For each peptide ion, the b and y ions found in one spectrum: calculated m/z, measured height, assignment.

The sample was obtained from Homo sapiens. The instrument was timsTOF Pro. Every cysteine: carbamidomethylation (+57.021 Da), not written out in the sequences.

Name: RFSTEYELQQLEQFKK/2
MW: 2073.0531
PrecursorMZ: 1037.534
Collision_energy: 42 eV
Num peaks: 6
550.335 32 y4
621.299 18 b5
679.377 76 y5
913.405 100 b7
1524.733 32 b12
1652.792 14 b13

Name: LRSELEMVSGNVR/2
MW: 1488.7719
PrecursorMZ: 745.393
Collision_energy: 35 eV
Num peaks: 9
532.284 55 y5
599.351 35 b5
631.352 100 y6
762.393 48 y7
891.435 70 y8
958.503 15 b8
1216.599 18 b11
1220.594 98 y11
1315.667 38 b12

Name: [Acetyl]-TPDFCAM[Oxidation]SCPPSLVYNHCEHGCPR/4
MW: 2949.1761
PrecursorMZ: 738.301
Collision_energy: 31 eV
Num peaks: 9
489.224 15 y4
583.733 100 y9^2
626.283 59 y5
665.264 67 y10^2
714.798 97 y11^2
771.340 89 y12^2
814.856 30 y13^2
863.383 62 y14^2
911.909 59 y15^2

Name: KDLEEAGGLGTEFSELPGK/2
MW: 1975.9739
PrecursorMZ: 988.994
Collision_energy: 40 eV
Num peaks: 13
301.187 88 y3
414.271 92 y4
486.256 100 b4
543.314 70 y5
615.298 28 b5
686.336 33 b6
777.414 72 y7
913.463 59 b9
1071.532 47 b11
1200.574 31 b12
1491.733 94 y15
1620.775 52 y16
1676.801 53 b16